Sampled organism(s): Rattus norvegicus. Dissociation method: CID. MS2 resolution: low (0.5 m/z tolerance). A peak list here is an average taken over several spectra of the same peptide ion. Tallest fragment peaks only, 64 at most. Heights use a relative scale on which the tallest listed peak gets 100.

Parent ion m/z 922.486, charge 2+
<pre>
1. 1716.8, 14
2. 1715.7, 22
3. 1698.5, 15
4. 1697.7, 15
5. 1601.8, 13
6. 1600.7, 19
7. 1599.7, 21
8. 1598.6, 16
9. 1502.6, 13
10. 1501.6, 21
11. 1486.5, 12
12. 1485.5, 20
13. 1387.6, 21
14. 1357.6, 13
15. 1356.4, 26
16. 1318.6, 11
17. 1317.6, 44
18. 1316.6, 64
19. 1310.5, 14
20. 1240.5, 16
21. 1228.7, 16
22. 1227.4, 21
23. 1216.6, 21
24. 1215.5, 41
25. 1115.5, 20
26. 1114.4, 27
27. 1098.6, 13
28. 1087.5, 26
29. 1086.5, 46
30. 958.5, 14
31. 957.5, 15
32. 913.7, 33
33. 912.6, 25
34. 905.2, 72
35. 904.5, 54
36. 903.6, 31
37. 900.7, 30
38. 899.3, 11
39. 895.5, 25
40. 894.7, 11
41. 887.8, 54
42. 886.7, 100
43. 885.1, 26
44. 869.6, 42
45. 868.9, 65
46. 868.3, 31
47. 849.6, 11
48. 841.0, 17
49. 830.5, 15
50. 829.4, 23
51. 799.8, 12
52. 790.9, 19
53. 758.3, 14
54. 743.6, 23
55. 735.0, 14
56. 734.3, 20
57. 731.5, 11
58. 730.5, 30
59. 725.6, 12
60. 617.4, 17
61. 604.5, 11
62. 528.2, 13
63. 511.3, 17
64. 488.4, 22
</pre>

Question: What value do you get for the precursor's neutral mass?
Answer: 1842.957 Da; that is (m/z − 1.00728) times 2.

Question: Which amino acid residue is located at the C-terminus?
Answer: K, that is, lysine.

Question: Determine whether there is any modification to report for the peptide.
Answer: The answer is no.

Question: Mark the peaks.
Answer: y4 = 488.4 | b5-NH3 = 511.3 | b5 = 528.2 | y5 = 617.4 | y6 = 730.5 | y6 M+1 = 731.5 | b7 = 758.3 | y7 = 829.4 | y7 M+1 = 830.5 | b15++ or y15-H2O++ = 849.6 | precursor-H2O++ = 913.7 | y8 = 957.5 | y9 = 1086.5 | y9 M+1 = 1087.5 | b10 = 1114.4 | b10 M+1 = 1115.5 | y10 = 1215.5 | y10 M+1 = 1216.6 | b11 = 1227.4 | y11 = 1316.6 | y11 M+1 = 1317.6 | b12 = 1356.4 | b12 M+1 = 1357.6 | y12 = 1387.6 | b13 = 1485.5 | b13 M+1 = 1486.5 | y13 = 1501.6 | y13 M+1 = 1502.6 | b14 = 1598.6 | b15 = 1697.7 | b15 M+1 = 1698.5 | y15 = 1715.7 | y15 M+1 = 1716.8

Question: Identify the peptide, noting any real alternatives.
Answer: KDVNATEEQVLEEIVK
Match confidence: 0.99